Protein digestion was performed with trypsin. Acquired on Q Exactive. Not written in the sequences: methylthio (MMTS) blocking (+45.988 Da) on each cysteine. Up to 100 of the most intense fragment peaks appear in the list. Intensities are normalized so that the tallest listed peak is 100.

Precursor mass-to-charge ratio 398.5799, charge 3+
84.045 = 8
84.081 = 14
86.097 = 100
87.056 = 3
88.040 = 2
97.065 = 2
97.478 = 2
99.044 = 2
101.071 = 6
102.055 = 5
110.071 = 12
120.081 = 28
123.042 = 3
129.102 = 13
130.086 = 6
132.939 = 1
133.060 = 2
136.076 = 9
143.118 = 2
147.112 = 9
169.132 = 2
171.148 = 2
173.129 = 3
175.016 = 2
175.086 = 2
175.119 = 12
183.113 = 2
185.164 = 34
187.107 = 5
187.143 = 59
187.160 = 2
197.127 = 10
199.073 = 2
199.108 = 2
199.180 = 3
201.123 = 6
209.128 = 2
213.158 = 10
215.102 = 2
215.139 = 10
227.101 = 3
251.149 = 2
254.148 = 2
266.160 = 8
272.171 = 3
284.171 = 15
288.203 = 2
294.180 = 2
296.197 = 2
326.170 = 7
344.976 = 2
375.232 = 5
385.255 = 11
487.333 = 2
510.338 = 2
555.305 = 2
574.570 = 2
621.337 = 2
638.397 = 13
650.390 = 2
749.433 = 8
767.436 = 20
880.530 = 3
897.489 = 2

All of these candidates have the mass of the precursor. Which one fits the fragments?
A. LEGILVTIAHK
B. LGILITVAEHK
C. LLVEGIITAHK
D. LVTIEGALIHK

D

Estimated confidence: 99%
Fragment matches: {"84.045": "E-H2O immonium", "84.081": "K-NH3 immonium", "86.097": "L/I immonium", "102.055": "E immonium", "110.071": "H immonium", "129.102": "y1-H2O+", "130.086": "y1-NH3+", "147.112": "y1+", "173.129": "internal VT-CO", "183.113": "internal VT-H2O", "185.164": "a2+", "187.143": "internal TI-CO", "197.127": "internal TI-H2O", "201.123": "internal VT", "213.158": "b2+", "215.139": "internal TI", "251.149": "internal IH", "266.160": "y2-H2O+", "284.171": "y2+", "294.180": "y8+++", "296.197": "b3-H2O+", "510.338": "y4+", "638.397": "y6+", "749.433": "y7-H2O+", "767.436": "y7+", "880.530": "y8+"}